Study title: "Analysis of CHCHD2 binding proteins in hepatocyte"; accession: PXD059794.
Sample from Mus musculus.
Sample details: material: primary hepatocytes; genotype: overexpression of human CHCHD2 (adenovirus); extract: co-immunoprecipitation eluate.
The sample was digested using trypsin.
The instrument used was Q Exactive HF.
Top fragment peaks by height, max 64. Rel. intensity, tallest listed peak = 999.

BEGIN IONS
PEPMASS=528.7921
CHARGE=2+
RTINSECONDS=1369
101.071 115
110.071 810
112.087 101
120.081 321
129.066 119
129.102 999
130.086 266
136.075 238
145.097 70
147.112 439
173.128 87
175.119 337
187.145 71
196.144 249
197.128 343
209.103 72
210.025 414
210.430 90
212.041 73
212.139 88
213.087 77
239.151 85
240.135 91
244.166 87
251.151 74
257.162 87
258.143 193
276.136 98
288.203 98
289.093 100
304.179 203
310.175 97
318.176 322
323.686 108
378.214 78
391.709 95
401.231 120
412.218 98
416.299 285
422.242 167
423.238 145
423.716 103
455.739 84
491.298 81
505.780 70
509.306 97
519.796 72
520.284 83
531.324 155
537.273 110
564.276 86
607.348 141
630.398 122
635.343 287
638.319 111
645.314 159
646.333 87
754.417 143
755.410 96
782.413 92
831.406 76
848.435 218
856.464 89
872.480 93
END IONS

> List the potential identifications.
RIMPHFQK (prob. 90%)

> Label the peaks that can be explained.
101.07 imm Q
110.07 imm H
112.09 imm R-NH3
120.08 imm F
129.10 y1-H2O
130.09 y1-NH3
147.11 y1
257.16 y2-H2O
258.14 y2-NH3
318.18 b5++
391.71 b6++
401.23 b3
422.24 y3
455.74 b7++
607.35 a5
635.34 b5
754.42 a6
782.41 b6

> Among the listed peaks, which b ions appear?
b3, b5, b6 and b7.

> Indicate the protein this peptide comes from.
Protein disulfide-isomerase A5 (Pdia5, Q921X9), residues 185 to 192.

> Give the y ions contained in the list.
y1 and y3.